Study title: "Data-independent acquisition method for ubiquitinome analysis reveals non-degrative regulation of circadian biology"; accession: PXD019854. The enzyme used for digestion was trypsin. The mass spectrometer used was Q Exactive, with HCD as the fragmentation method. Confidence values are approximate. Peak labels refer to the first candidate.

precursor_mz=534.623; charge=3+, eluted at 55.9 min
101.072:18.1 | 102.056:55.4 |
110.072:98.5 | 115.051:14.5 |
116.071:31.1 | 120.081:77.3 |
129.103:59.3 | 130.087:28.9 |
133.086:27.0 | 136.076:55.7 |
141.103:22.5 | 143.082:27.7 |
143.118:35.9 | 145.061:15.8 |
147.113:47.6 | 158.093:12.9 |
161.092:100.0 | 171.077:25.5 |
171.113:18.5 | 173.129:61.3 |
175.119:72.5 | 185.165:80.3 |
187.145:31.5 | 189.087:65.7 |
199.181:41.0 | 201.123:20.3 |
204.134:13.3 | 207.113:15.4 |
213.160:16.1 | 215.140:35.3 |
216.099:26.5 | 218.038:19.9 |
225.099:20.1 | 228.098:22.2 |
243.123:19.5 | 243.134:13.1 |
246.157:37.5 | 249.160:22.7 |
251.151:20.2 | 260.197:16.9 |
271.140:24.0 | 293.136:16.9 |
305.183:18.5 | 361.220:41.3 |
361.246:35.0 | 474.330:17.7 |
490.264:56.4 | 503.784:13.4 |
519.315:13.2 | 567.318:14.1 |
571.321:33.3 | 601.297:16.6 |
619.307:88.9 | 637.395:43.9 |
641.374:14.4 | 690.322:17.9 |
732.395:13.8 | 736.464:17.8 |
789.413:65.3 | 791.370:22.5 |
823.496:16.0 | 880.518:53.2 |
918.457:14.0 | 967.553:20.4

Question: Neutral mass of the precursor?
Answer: It is 1600.847 Da, since (m/z − 1.00728) × 3 gives that value.

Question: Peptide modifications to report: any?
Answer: Yes, the following: a diglycine remnant of ubiquitin on K2.

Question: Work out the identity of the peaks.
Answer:
175.119	y1 +R
361.220	y3 +SV
490.264	y4 +E
619.307	y5 +E
732.395	y6 +L
789.413	y7 +G
918.457	y8 +E
571.321	b4
158.093	y1-NH3
601.297	y5-H2O
101.072	imm. Q
102.056	imm. E

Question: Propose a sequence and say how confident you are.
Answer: IK[GG]SQLEGLEESVR
Match probability: 99%
Other candidates: none
Probable second peptide in the scan: TSGSVYITLK, charge 2, m/z 534.80; its peaks: y1 147.113, b2 189.087, y2 260.197, y3 361.246, y4 474.330, y5 637.395, y6 736.464, y7 823.496, y8 880.518, y9 967.553